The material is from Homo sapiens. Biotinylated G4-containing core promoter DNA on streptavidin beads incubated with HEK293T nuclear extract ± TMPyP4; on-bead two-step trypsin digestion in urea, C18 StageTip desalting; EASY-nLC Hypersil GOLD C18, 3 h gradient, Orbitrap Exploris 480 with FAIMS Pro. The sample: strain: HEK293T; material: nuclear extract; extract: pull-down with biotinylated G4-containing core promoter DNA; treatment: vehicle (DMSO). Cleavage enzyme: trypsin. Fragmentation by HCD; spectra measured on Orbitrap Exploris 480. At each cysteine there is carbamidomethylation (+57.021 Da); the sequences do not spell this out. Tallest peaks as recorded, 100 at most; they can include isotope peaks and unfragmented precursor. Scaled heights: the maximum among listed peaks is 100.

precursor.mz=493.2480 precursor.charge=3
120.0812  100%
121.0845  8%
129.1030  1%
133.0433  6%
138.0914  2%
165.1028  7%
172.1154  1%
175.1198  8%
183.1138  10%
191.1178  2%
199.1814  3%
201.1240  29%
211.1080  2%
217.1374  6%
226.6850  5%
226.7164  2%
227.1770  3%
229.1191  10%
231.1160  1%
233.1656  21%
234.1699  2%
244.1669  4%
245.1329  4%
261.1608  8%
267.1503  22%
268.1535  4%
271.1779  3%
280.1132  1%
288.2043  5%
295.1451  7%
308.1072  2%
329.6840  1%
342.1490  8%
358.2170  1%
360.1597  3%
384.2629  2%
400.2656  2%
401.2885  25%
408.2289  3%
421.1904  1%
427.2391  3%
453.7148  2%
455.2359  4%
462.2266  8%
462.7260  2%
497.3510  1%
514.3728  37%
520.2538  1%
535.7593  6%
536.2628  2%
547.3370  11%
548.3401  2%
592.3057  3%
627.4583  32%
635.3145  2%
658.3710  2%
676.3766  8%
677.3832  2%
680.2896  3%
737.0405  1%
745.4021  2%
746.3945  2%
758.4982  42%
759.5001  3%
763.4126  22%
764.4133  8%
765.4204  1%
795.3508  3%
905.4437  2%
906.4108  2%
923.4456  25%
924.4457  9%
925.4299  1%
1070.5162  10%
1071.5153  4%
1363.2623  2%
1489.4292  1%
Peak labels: 244.1669 y2 | 400.2656 y3 | 547.3370 y4 | 676.3766 y5 | 763.4126 y6 | 923.4456 y7 | 462.2266 y7 2+ | 1070.5162 y8 | 535.7593 y8 2+ | 592.3057 y9 2+ | 295.1451 b2 | 408.2289 b3 | 129.1030 y1-H2O | 658.3710 y5-H2O | 329.6840 y5-H2O 2+ | 745.4021 y6-H2O | 746.3945 y6-NH3 | 905.4437 y7-H2O | 906.4108 y7-NH3 | 453.7148 y7-NH3 2+ | 267.1503 a2 | 233.1656 internal FL-CO | 261.1608 internal FL | 280.1132 internal FC-CO | 308.1072 internal FC | 421.1904 internal LFC | 520.2538 internal SEFR | 120.0812 immonium F | 133.0433 immonium C(cam) | 121.0845 immonium F isotope | 234.1699 internal FL-CO isotope | 268.1535 a2 isotope | 462.7260 y7 2+ isotope | 536.2628 y8 2+ isotope | 548.3401 y4 isotope | 677.3832 y5 isotope | 764.4133 y6 isotope | 765.4204 y6 2nd isotope | 924.4457 y7 isotope | 1071.5153 y8 isotope
Call: FFLFCSEFRPK
Conf.: 0.99
Mods: only the fixed ones
Formula: C72H100N16O16S
Mass error: -0.1 ppm
Bonds covered: 8 of 10
Protein match: High mobility group protein B3 (HMGB3, O15347)
Protein positions: 100-110
Taxon: Homo sapiens
Cleavage: one end was not made by the enzyme
Order not fixed by the main ion series: P10-K11